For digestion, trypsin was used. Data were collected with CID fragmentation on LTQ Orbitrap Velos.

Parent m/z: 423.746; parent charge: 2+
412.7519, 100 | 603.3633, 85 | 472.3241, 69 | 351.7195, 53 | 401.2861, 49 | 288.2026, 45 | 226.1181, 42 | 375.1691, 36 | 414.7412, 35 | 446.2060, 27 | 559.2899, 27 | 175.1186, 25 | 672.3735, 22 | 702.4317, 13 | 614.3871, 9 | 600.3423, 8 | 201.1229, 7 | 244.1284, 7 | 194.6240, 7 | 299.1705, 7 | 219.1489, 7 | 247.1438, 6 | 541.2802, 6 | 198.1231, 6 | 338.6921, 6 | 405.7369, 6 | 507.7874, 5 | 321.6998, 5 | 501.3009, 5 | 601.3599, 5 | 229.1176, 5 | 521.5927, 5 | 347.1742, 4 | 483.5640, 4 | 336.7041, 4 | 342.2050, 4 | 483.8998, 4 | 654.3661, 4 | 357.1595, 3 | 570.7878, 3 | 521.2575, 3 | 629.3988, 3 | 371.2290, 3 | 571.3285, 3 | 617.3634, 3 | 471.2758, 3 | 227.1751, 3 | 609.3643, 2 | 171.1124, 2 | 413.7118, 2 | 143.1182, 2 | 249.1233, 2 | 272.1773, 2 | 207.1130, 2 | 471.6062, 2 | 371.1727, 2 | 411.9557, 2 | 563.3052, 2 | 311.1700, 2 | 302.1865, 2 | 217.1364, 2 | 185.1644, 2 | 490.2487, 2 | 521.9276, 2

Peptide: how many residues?
8 residues in total.

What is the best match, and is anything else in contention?
1) GSVMALIR: high

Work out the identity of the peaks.
y1 (175.1186), b3-H2O (226.1181), LI internal (227.1751), b3 (244.1284), y2 (288.2026), y5(2+) (302.1865), a4 (347.1742), y6(2+) (351.7195), b4-H2O (357.1595), b4 (375.1691), y3 (401.2861), prec-H2O(2+) (414.7412), b5 (446.2060), y4 (472.3241), b6-H2O (541.2802), b6 (559.2899), y5 (603.3633), b7-H2O (654.3661), b7 (672.3735), y6 (702.4317)

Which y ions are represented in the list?
y1, y2, y3, y4, y5 and y6.

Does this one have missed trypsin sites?
Count: 0.